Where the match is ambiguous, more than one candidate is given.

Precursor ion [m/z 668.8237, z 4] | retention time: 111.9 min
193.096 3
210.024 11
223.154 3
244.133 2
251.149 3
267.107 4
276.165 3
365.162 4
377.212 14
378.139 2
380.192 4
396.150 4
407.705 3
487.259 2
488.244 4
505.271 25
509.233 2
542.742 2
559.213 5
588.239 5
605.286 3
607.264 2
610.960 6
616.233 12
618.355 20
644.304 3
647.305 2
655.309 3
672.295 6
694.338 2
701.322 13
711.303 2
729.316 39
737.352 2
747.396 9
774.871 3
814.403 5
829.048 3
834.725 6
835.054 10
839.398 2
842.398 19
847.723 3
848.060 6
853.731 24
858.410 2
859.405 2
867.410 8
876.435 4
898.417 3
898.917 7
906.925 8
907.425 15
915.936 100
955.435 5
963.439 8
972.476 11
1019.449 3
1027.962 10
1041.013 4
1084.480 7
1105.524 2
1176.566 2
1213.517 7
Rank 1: LGYEEHIPGQTRDWNEELQTTR
Confidence in the match: very strong
Modified residues: none
Molecular formula: C115H174N34O40
Calculated monoisotopic mass: 2671.2627 Da
Precursor error: +1.1 ppm
Share of listed intensity explained: 83%
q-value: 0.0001
Order taken from the database: Y3-E4, G9-Q10, T11-D13, W14-N15, T21-R22
Peak annotations:
193.096 3 ?
210.024 11 ?
223.154 3 int HI-CO
244.133 2 y4-H2O 2+
251.149 3 int HI
267.107 4 int EH
276.165 3 y2
365.162 4 b6 2+
377.212 14 y3
378.139 2 int EEH-H2O
380.192 4 int EHI
396.150 4 int EEH
407.705 3 ?
487.259 2 y4-H2O
488.244 4 y4-NH3
505.271 25 y4
509.233 2 int EEHI
542.742 2 ?
559.213 5 int YEEH
588.239 5 ?
605.286 3 ?
607.264 2 ?
610.960 6 y15 3+
616.233 12 ?
618.355 20 y5
644.304 3 ?
647.305 2 ?
655.309 3 int PGQTRD
672.295 6 ?
694.338 2 y17 3+
701.322 13 a6
711.303 2 b6-H2O
729.316 39 b6
737.352 2 y18 3+
747.396 9 y6
774.871 3 y12 2+
814.403 5 a7
829.048 3 ?
834.725 6 y20 3+
835.054 10 y20 3+ isotope
839.398 2 ?
842.398 19 b7
847.723 3 ?
848.060 6 ?
853.731 24 y21 3+
858.410 2 y14-H2O 2+
859.405 2 y7-NH3
867.410 8 y14 2+
876.435 4 y7
898.417 3 ?
898.917 7 b15 2+
906.925 8 y15-H2O 2+
907.425 15 y15-NH3 2+
915.936 100 y15 2+
955.435 5 ?
963.439 8 b16 2+
972.476 11 y16 2+
1019.449 3 b17-NH3 2+
1027.962 10 b17 2+
1041.013 4 y17 2+
1084.480 7 ?
1105.524 2 y18 2+
1176.566 2 y9
1213.517 7 ?

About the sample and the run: Organisms in this study: Homo sapiens and Mus musculus. Peptides were produced with trypsin as the protease. MS/MS acquired on Q Exactive.